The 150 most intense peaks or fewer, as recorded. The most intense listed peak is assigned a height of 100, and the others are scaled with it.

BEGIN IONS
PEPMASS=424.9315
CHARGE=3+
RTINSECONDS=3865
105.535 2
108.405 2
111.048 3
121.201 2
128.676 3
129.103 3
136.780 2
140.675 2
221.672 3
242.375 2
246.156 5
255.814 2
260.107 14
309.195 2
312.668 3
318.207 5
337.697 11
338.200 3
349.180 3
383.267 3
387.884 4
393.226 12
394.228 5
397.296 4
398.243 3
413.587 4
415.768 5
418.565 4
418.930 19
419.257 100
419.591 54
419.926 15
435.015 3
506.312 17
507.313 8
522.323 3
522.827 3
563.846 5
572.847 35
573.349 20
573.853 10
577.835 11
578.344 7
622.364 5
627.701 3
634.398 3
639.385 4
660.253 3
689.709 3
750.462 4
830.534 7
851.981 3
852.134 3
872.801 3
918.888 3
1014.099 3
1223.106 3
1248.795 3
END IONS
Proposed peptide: KTNVPVKLFAR (prob. 99%)
Modified residues: none; Formula: C59H101N17O14; Theoretical neutral mass: 1271.7714 Da; Error: +1.0 ppm; Bonds covered: 7 of 10; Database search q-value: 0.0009; Species: Homo sapiens; Observed mass: 1271.773 Da
Fragment annotation:
ion	m/z
y2	246.156
y5-NH3²⁺	309.195
y3	393.226
y3+i	394.228
y7²⁺	415.768
precursor-H2O³⁺	418.930
precursor-NH3³⁺	419.257
precursor-NH3³⁺+i	419.591
precursor-NH3³⁺+2i	419.926
y4	506.312
y4+i	507.313
y9²⁺	522.323
y9²⁺+i	522.827
y10-H2O²⁺	563.846
y10²⁺	572.847
y10²⁺+i	573.349
y10²⁺+2i	573.853
b6-NH3	622.364
y5	634.398
b6	639.385
b7-NH3	750.462
y7	830.534

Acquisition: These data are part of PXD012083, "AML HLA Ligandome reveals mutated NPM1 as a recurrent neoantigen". The sample under study is from Homo sapiens. Experimental condition: material: peripheral blood mononuclear cells; clinical group: acute myeloid leukemia; extract: HLA-bound peptides (immunoprecipitation). Digestion protocol: none (no protease). Acquired with CID fragmentation.